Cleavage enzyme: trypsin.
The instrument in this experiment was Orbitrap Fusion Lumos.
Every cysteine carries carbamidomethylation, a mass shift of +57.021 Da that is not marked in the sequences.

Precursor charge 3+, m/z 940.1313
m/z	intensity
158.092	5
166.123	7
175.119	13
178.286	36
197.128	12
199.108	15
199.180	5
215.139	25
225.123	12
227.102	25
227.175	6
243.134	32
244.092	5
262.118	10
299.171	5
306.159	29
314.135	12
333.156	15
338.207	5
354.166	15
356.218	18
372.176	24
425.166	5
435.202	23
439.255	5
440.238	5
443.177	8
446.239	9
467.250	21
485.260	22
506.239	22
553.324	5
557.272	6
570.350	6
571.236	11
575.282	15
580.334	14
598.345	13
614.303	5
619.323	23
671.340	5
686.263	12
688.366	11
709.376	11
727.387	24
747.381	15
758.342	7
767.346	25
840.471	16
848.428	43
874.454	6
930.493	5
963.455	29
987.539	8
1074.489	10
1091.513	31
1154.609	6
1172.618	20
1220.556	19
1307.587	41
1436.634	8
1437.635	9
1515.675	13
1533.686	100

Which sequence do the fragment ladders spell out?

Converting the precursor at m/z 940.1313 (3+) to neutral mass gives 2817.372 Da.

The y ions, taken from the C-terminus, build up from water plus a proton (19.018):
y1 175.119: +156.101 = R
y2 306.159: +131.040 = M
y3 435.202: +129.043 = E
y4 506.239: +71.037 = A
y5 619.323: +113.084 = L/I
y6 747.381: +128.058 = Q
y7 848.428: +101.047 = T
y8 963.455: +115.027 = D
y9 1091.513: +128.058 = Q
y10 1220.556: +129.043 = E
y11 1307.587: +87.031 = S
y12 1436.634: +129.047 = E
y13 1533.686: +97.052 = P
Mass difference, last y ion to MH+: 1284.69 = a gap, left open

Beginning at a proton (1.007), read the b ions from the N-terminus:
b2 243.134: +242.127 = a gap that fits E + L/I, or K + N (order open)
b3 372.176: +129.042 = E
b4 485.260: +113.084 = L/I
b5 598.345: +113.085 = L/I
b6 727.387: +129.042 = E
b7 840.471: +113.084 = L/I
b8 987.539: +147.068 = F
b10 1172.618: +185.079 = a gap that fits A + N, or G + Q (order open)

The complement of y 1533.686 lies 113.08 from b 1172.618: L/I

Sequence with mass gaps: <gap 242.127>ELLELF<gap 185.079>LPESEQDTQLAEMR. L = Leu or Ile.

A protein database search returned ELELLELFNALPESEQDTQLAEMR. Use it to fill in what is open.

The gap of 242.127 is EL, calculated 242.127.
The gap of 185.079 is NA, calculated 185.080.
Whole peptide: calculated 2817.374 Da, measured 2817.372.

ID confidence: 99%
Labelled peaks:
- 175.119: y1+ +R
- 306.159: y2+ +M
- 435.202: y3+ +E
- 506.239: y4+ +A
- 619.323: y5+ +L
- 747.381: y6+ +Q
- 848.428: y7+ +T
- 963.455: y8+ +D
- 1091.513: y9+ +Q
- 1220.556: y10+ +E
- 1307.587: y11+ +S
- 1436.634: y12+ +E
- 1533.686: y13+ +P
- 767.346: y13++
- 243.134: b2+ +EL
- 372.176: b3+ +E
- 485.260: b4+ +L
- 598.345: b5+ +L
- 727.387: b6+ +E
- 840.471: b7+ +L
- 987.539: b8+ +F
- 1172.618: b10+ +NA
- 158.092: y1-NH3+
- 1074.489: y9-NH3+
- 1515.675: y13-H2O+
- 758.342: y13-H2O++
- 225.123: b2-H2O+
- 354.166: b3-H2O+
- 467.250: b4-H2O+
- 580.334: b5-H2O+
- 709.376: b6-H2O+
- 1154.609: b10-H2O+
- 215.139: a2+
- 570.350: a5+
- 199.108: int. PE-CO
- 199.180: int. LL-CO
- 227.102: int. PE
- 227.175: int. LL
- 244.092: int. QD
- 262.118: int. FN
- 299.171: int. NAL
- 314.135: int. PES
- 333.156: int. FNA
- 338.207: int. LEL-H2O
- 356.218: int. LEL
- 443.177: int. PESE
- 446.239: int. LFNA
- 571.236: int. PESEQ
- 686.263: int. PESEQD
- 1437.635: y12+ M+1